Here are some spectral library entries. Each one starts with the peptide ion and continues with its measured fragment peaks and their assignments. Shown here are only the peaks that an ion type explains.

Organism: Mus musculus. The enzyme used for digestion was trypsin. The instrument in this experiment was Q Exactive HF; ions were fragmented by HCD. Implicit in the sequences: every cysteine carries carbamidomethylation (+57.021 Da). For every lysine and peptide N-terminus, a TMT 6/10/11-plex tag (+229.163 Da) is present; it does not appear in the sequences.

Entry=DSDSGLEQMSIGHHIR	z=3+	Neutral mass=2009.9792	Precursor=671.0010
1207.601|27 <y10>
1078.558|65 <y9>
1061.494|65 <b8>
950.502|162 <y8>
933.436|233 <b7>
905.442|83 <a7>
819.458|293 <y7>
804.394|395 <b6>
802.432|38 <y7-NH3>
776.399|288 <a6>
732.426|135 <y6>
691.310|999 <b5>
673.299|104 <b5-H2O>
663.316|101 <a5>
634.288|161 <b4>
619.342|304 <y5>
616.278|57 <b4-H2O>
606.293|28 <a4>
602.315|45 <y5-NH3>
562.321|87 <y4>
547.256|355 <b3>
545.294|30 <y4-NH3>
445.231|46 <internal-IGHH>
432.229|56 <b2>
425.262|215 <y3>
408.235|134 <y3-NH3>
404.234|25 <a2>
395.203|28 <internal-SIGH>
345.196|87 <b1>
332.146|74 <internal-GHH>
310.175|25 <y5++>
288.203|133 <y2>
281.664|30 <y4++>
275.125|64 <internal-HH>
271.176|27 <y2-NH3>
258.108|43 <internal-EQ>
251.150|117 <internal-HI>
243.134|34 <internal-LE>
240.098|122 <internal-EQ-H2O>
230.170|71 <cleaved tag>
223.155|103 <internal-HI-CO>
195.088|48 <internal-GH>
175.119|262 <y1>
167.093|59 <internal-GH-CO>
158.093|34 <y1-NH3>
Conf.: 99%

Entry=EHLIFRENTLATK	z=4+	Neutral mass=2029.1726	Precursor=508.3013
733.398|150 <b10-NH3++>
722.442|96 <b4>
685.375|60 <b9++>
676.370|57 <b9-H2O++>
654.877|54 <y9++>
634.852|223 <b8++>
609.356|251 <b3>
581.362|45 <a3>
577.831|45 <b7++>
548.361|695 <y3>
530.350|106 <y3-H2O>
513.309|22 <b6++>
504.796|41 <b6-NH3++>
496.272|999 <b2>
477.324|693 <y2>
468.277|250 <a2>
459.313|22 <y2-H2O>
376.275|621 <y1>
359.213|670 <b1>
331.218|194 <a1>
305.181|70 <b3++>
248.640|151 <b2++>
230.170|632 <cleaved tag>
120.081|112 <immonium F>
Conf.: 99%